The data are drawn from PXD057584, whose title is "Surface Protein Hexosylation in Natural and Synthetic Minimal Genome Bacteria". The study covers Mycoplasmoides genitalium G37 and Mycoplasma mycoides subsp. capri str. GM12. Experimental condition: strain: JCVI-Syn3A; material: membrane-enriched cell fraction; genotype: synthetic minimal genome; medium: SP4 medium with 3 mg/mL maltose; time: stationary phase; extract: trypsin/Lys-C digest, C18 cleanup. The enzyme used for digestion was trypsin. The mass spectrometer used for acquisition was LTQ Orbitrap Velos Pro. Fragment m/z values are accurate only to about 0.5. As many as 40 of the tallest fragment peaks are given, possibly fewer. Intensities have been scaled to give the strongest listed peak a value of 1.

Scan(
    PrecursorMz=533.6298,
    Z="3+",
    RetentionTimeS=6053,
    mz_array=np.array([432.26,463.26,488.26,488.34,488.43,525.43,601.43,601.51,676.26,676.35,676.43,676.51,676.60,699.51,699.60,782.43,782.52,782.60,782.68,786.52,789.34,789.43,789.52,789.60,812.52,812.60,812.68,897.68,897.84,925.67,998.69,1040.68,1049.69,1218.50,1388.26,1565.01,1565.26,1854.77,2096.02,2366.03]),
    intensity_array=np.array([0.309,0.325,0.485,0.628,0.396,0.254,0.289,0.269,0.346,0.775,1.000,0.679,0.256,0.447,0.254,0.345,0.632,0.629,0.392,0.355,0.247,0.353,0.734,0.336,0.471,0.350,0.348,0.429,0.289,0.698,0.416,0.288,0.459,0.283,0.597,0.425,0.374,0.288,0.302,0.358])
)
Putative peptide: EEIQSIINAIGAGVGK 0.45
Annotation:
488.34 y6
998.69 b9
786.52 y9
601.43 y7